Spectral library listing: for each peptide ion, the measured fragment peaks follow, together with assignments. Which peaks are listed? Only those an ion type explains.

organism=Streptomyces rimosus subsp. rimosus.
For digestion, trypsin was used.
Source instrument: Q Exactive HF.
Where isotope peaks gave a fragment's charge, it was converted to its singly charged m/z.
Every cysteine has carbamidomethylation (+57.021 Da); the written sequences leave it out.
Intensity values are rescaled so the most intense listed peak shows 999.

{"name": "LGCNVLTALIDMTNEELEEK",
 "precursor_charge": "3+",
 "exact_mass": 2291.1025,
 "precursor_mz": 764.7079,
 "mz": [1350.614,1237.528,1220.507,1219.518,1122.500,991.459,942.510,924.497,890.411,829.427,812.404,811.414,776.368,740.376,657.341,647.326,544.256,527.228,518.284,431.171,405.199,387.189,342.204,276.156,258.145,244.093],
 "intensity": [307,999,197,164,383,716,404,256,564,610,368,502,195,577,179,270,379,203,334,155,193,290,214,229,195,359],
 "label": ["y(11)","y(10)","y(10)-NH3","y(10)-H2O","y(9)","y(8)","b(9)","b(9)-H2O","y(7)","b(8)","b(8)-NH3","b(8)-H2O","y(6)","b(7)-H2O","b(6)","y(5)","b(5)","b(5)-NH3","y(4)","int GCNV","y(3)","y(3)-H2O","int LID","y(2)","y(2)-H2O","int NE"]}
Conf.: very high

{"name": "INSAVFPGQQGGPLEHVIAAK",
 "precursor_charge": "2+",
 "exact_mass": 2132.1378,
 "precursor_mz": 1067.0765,
 "mz": [1648.882,1501.813,1483.799,1404.757,1219.684,1202.663,1091.624,977.584,638.401,485.274,402.272,386.204,372.188,368.194,315.167,297.156,289.188,273.120,258.144,228.135],
 "intensity": [346,999,48,82,44,45,100,39,49,51,52,84,138,61,211,34,57,65,43,35],
 "label": ["y(16)","y(15)","y(15)-H2O","y(14)","y(12)","y(12)-NH3","y(11)","y(9)","y(6)","b(5)","y(4)","b(4)","int NSAV","b(4)-H2O","b(3)","b(3)-H2O","y(3)","int NSA","int SAV","b(2)"]}
Conf.: very high

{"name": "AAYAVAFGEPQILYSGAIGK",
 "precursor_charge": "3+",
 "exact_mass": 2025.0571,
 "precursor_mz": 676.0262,
 "mz": [1146.655,1129.630,921.546,880.417,808.460,695.373,547.292,532.311,476.254,445.278,377.182,339.203,334.140,329.183,317.219,306.145,276.135,242.150,235.108,226.119,219.114,204.135,171.113,147.113],
 "intensity": [918,146,582,139,878,999,184,545,245,229,616,286,147,147,285,663,120,154,226,759,158,389,174,169],
 "label": ["y(11)","y(11)-NH3","y(9)","b(9)","y(8)","y(7)","b(6)","y(6)","b(5)","y(5)","b(4)","int PQI","int FGE","int SGAI","y(3)","b(3)","int AFG","int QI","int AY","int PQ","int AF","y(2)","int AV","y(1)"]}
Conf.: very high